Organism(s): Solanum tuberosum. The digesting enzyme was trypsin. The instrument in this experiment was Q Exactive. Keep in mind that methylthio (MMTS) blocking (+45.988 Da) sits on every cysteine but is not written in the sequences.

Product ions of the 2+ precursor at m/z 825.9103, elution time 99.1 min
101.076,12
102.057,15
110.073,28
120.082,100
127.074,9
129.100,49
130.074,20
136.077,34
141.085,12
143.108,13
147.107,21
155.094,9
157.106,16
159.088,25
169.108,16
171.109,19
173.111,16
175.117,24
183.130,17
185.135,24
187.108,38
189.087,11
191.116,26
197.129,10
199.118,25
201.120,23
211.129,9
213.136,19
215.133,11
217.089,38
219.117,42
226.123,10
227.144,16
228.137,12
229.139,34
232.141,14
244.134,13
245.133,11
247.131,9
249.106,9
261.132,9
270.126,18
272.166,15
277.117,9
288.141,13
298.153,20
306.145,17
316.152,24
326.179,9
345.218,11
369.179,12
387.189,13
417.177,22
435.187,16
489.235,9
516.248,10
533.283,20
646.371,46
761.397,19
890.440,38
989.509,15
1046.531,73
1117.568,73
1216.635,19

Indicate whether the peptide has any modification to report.
Negative.

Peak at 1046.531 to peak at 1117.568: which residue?
The gap equals 71.037 and corresponds to alanine (A), which has a residue mass of 71.037.

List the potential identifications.
FASEVAGVEDLGMLGR (confidence 0.99)

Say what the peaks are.
120.082 [imm(F)]; 1117.568 [y11]; 1046.531 [y10]; 646.371 [y6]; 219.117 [b2]; 191.116 [a2]; 175.117 [y1]; 316.152 [int SEV]; 417.177 [b4-H2O]; 533.283 [y5]; 1216.635 [y12]; 306.145 [b3]; 435.187 [b4]; 989.509 [y9]; 232.141 [y2]; 387.189 [int ASEV]; 245.133 [int ML]; 516.248 [b5-H2O]